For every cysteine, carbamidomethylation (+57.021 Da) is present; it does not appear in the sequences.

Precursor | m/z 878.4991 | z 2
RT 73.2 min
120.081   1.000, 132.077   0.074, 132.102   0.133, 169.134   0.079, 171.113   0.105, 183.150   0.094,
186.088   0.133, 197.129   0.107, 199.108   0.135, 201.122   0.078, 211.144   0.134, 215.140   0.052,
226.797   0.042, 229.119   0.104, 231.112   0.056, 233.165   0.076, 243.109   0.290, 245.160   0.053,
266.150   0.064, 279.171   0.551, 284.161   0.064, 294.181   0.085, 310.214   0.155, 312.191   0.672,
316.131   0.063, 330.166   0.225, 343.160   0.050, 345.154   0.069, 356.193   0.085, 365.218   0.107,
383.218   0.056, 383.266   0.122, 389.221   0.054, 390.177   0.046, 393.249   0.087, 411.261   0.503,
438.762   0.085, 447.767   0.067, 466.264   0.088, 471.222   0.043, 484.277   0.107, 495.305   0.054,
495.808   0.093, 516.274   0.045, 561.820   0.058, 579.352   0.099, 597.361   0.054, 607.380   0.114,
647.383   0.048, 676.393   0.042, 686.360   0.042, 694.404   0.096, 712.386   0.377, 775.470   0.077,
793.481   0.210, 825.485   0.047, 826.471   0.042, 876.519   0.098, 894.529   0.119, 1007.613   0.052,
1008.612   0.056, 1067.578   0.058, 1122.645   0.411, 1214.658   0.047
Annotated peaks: y1 +L 132.102 | y2 +F 279.171 | b2 +TP 199.108 | b3 +L 312.191 | b4 +V 411.261 | b6 +PV 607.380 | b8 +SV 793.481 | b9 +T 894.529 | b10 +L 1007.613 | b11 +D 1122.645 | y3-H2O 389.221 | b3-H2O 294.181 | b4-H2O 393.249 | b8-H2O 775.470 | b9-H2O 876.519 | a2 171.113 | a4 383.266 | internal VP-CO 169.134 | internal PL-CO 183.150 | internal GQ 186.088 | internal VP 197.129 | internal VT 201.122 | internal PL 211.144 | internal TL 215.140 | internal LD 229.119 | internal GGQ 243.109 | internal PVS-H2O 266.150 | internal PVS 284.161 | internal PLV 310.214 | internal TLD 330.166 | internal DLGG 343.160 | internal LGGQ 356.193 | internal GGQF 390.177 | internal PVSVT 484.277 | internal PVSVTL 597.361 | imm. F 120.081 | b10 M+1 1008.612
Potential peptides:
* TPLVPVSVTLDLGGQFL (high)
Modifications: none
Elemental formula: C82H134N18O24
Theoretical neutral mass: 1754.9818 Da
Protein: Basic 7S globulin-like (OLEA9_A000462, A0A8S0VLB5)
Location: 54-70
Organism: Olea europaea
Precursor neutral mass: 1754.984 Da
Termini: one end was not made by the enzyme
Order not shown by the fragments: T1-P2, P5-V6, S7-V8, L12-Q15

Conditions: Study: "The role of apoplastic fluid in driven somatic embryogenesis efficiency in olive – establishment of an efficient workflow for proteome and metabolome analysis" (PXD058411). The sample material stems from Olea europaea subsp. europaea. The study develops a workflow to analyse proteins and metabolites secreted by olive embryogenic cultures into their liquid conditioned medium, to explore factors affecting somatic embryogenesis competence. Secreted proteins were concentrated by lyophilization, precipitated, and identified by LC-MS/MS, while metabolites were profiled by NMR against fresh control medium. Conditions of this sample: strain: cultivar Galega vulgar, embryogenic line; material: conditioned culture medium (secretome). Proteolysis: trypsin. Source instrument: Orbitrap Exploris 240.